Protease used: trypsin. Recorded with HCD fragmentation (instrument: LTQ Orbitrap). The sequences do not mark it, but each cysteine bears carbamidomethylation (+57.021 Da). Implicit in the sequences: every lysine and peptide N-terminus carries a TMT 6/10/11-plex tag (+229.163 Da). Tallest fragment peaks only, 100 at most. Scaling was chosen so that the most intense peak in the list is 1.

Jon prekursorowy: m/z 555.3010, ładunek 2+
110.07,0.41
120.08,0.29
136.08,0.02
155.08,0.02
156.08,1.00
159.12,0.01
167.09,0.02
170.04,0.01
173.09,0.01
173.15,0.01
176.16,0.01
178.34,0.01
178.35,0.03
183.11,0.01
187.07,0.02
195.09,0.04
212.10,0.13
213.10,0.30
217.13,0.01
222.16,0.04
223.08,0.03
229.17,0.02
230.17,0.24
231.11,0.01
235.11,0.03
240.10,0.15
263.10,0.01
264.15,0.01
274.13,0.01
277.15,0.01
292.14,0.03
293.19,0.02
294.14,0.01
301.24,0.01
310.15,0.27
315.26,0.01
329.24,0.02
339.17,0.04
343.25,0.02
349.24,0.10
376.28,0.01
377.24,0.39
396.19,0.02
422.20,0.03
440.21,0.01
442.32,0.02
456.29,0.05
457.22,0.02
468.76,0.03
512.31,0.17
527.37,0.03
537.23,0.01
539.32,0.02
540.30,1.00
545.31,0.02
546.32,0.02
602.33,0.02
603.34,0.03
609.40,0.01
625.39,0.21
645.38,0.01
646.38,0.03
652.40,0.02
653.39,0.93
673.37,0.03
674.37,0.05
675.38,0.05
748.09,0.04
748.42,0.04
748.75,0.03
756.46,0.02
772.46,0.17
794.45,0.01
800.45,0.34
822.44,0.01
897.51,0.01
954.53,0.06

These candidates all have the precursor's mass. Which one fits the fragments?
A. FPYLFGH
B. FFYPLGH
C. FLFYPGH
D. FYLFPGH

Selected: D, FYLFPGH. Matched ions (b and y): 5 for A, 5 for B, 7 for C and 10 for D.

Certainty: 0.99
What each peak is:
- 156.08: y1
- 540.30: b2
- 653.39: b3
- 110.07: H immonium
- 377.24: b1
- 800.45: b4
- 213.10: y2
- 120.08: F immonium
- 310.15: y3
- 230.17: intact tag
- 625.39: a3
- 772.46: a4
- 512.31: a2
- 349.24: a1
- 954.53: b6
- 195.09: y2-H2O
- 292.14: y3-H2O
- 136.08: Y immonium
- 155.08: internal-PG
- 457.22: y4
- 897.51: b5
- 277.15: internal-YL